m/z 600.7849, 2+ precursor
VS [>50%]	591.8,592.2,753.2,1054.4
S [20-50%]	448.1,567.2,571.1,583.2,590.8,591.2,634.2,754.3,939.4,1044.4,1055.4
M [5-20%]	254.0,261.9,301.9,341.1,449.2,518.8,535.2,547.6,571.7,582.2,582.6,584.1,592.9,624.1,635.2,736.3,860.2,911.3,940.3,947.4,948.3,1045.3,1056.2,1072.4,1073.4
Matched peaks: y2 at 261.9 | y3 at 448.1 | y5 at 634.2 | y7 at 860.2 | y8 at 947.4 | y9 at 1044.4 | b2 at 254.0 | b3 at 341.1 | b5 at 567.2 | b6 at 624.1 | b7 at 753.2 | b8 at 939.4 | b9 at 1054.4 | b7-17 at 736.3 | b9-18^2 at 518.8 | a8 at 911.3 | p-18^2 at 591.8 | y3 iso1 at 449.2 | y5 iso1 at 635.2 | b7 iso1 at 754.3 | b8 iso1 at 940.3 | y9 iso1 at 1045.3 | b9 iso1 at 1055.4
Candidate: RPSPEGEWDK
Certainty: confident, 99%
Also possible: none in contention
Chemical formula: C52H77N15O18
Mass error: -1.5 ppm
Intensity explained: 65%
Bond coverage: 8 of 9
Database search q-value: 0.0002
Protein match: Pyridoxine/pyridoxamine 5'-phosphate oxidase (pdxH, A0A8G2J0Z8)
Protein positions: 192-201
Measured neutral mass: 1199.555 Da
Residues the ladder does not order: P4-E5

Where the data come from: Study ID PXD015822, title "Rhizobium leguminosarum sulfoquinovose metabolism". organism=Rhizobium cf. leguminosarum. Experimental condition: material: whole cell lysate; treatment: sulfoquinovose. Peptides were produced with trypsin as the protease. MS2 spectra: CID, acquired on LTQ Orbitrap Elite. Fragment masses are of low resolution, good to about 0.5 m/z.